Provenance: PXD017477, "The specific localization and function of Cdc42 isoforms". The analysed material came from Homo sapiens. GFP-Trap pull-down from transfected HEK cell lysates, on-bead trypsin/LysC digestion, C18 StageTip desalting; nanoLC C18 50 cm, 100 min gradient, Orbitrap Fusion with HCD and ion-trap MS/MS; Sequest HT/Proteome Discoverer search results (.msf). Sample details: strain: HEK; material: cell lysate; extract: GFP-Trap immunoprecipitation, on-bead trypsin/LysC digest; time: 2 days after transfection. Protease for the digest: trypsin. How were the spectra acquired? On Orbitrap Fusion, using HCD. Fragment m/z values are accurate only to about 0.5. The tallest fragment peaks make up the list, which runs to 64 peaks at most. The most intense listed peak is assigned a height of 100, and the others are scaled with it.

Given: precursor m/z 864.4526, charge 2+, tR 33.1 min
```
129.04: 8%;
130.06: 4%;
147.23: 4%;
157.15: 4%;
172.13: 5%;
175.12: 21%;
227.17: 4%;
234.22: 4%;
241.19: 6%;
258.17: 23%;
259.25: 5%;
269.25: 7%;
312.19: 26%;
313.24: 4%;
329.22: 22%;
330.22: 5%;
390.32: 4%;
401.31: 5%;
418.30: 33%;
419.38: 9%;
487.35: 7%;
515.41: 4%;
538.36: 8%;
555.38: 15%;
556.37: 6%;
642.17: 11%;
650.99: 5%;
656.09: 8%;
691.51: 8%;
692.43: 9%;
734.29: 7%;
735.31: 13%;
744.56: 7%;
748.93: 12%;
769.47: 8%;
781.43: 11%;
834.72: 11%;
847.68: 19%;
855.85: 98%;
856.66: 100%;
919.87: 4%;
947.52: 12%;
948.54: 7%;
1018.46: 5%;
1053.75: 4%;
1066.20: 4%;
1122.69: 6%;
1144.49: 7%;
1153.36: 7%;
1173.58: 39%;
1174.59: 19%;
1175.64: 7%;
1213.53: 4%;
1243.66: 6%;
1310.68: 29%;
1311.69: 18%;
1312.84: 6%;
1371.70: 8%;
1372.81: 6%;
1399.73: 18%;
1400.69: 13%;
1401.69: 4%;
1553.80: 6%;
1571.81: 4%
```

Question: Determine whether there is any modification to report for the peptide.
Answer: No, none to report.

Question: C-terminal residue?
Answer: It is arginine (R).

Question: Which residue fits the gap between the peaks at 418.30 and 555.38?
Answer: Observed difference: 137.08. Matching residue: histidine (H). Residue mass: 137.06.

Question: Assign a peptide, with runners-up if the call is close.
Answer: NFRHPEIVGYSVPGR (firm, 99%)

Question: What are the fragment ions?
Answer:
855.85 prec-H2O++
1173.58 y11
418.30 b3
1310.68 y12
312.19 y3-NH3
329.22 y3
175.12 y1
1174.59 y11 isotope
1399.73 b12
1311.69 y12 isotope
555.38 b4
735.31 y7
1400.69 b12 isotope
748.93 b13++
947.52 y9
781.43 b6
419.38 b3 isotope
1371.70 a12
538.36 b4-NH3
691.51 b12-H2O++
656.09 y12++
948.54 y9 isotope
1553.80 b14
556.37 b4 isotope
401.31 b3-NH3
650.99 b11++
390.32 a3
515.41 y5
157.15 y1-H2O
234.22 a2
1213.53 b10